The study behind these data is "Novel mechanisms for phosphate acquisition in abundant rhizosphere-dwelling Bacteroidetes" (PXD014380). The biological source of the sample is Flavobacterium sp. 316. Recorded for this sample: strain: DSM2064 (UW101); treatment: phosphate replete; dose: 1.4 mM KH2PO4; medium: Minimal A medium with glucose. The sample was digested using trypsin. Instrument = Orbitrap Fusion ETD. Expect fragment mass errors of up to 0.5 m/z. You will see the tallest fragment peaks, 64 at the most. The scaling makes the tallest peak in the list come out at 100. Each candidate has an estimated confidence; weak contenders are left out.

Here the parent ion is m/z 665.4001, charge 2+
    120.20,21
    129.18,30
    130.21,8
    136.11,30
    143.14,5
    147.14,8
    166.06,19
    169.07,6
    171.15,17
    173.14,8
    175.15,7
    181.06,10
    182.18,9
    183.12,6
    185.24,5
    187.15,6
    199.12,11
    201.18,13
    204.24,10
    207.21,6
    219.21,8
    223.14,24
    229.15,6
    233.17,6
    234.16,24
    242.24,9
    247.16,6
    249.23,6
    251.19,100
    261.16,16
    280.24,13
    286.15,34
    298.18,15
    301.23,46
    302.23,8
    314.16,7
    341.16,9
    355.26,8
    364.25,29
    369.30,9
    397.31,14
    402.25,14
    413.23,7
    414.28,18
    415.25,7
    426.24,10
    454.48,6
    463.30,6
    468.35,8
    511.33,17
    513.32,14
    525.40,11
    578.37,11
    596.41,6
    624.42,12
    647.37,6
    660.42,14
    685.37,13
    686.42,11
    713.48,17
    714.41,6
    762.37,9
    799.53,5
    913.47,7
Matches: {"LHIFIKPTVVY": "high, 99%"}
Precursor mass error: +0.0 ppm
Matched intensity: 30%
Cleavages seen: 5 of 10
Neutral mass: 1328.786 Da
Residues the ladder does not order: L1-H2, P7-Y11
Interpreted peaks: 251.19: b2 | 136.11: Y immonium | 364.25: b3 | 223.14: a2 | 120.20: F immonium | 511.33: b4 | 624.42: b5 | 578.37: y5 | 463.30: y4-H2O | 596.41: a5 | 233.17: b2-H2O